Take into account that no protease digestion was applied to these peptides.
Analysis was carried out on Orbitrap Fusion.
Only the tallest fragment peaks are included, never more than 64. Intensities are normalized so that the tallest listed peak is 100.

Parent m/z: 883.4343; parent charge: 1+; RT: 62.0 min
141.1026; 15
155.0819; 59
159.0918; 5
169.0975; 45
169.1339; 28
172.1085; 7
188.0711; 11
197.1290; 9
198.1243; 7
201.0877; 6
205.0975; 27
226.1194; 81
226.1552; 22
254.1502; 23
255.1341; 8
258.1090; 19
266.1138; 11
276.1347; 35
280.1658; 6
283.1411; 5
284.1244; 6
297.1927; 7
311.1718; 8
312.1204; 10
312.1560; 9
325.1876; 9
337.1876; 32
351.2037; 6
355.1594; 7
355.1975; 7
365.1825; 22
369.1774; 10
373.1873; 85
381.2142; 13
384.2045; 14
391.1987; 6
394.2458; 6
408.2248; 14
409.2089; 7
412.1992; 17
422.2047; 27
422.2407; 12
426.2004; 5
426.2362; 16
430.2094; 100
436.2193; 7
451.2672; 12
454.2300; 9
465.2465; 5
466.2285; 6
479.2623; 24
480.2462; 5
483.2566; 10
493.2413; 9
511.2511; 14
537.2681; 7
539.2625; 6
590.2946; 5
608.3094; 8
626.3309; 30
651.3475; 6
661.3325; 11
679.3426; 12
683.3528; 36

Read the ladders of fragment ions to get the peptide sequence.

A precursor at m/z 883.4343 with charge 1+ means a neutral mass of 882.427 Da.

We read the y series from the C-terminus, starting from water plus a proton (19.018):
y1 205.0975: +186.0797 = W
y2 276.1347: +71.0372 = A
y3 373.1873: +97.0526 = P
y4 430.2094: +57.0221 = G
y6 626.3309: +196.1215 = a gap that may be P + V (this step gives no order)
y7 683.3528: +57.0219 = G
MH+ - last y ion: 200.08 = a gap that may be A + E, or C + P (this step gives no order)

Beginning at a proton (1.007), read the b ions from the N-terminus:
b2 201.0877: +200.0804 = a gap that may be A + E, or C + P (this step gives no order)
b3 258.1090: +57.0213 = G
b4 355.1594: +97.0504 = P
b5 454.2300: +99.0706 = V
b6 511.2511: +57.0211 = G
b7 608.3094: +97.0583 = P
b8 679.3426: +71.0332 = A
Remaining mass between the last b ion and MH+ - H2O: 186.08 = W

Partial sequence: <200.0804>GPVGPAW.

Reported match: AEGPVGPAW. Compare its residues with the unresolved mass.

The gap of 200.0804 is AE, calculated 200.080.
The peptide's calculated mass is 882.424 Da.

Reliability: very high
Assigned peaks: 205.0975 is y1; 276.1347 is y2; 373.1873 is y3; 430.2094 is y4; 626.3309 is y6; 683.3528 is y7; 201.0877 is b2; 258.1090 is b3; 355.1594 is b4; 454.2300 is b5; 511.2511 is b6; 608.3094 is b7; 679.3426 is b8; 412.1992 is y4-H2O; 436.2193 is b5-H2O; 493.2413 is b6-H2O; 590.2946 is b7-H2O; 661.3325 is b8-H2O; 426.2362 is a5; 483.2566 is a6; 651.3475 is a8; 226.1194 is internal-GPA; 254.1502 is internal-GPV; 266.1138 is internal-EGP-H2O; 284.1244 is internal-EGP; 311.1718 is internal-GPVG; 325.1876 is internal-VGPA; 351.2037 is internal-PVGP; 422.2407 is internal-PVGPA; 159.0918 is W immonium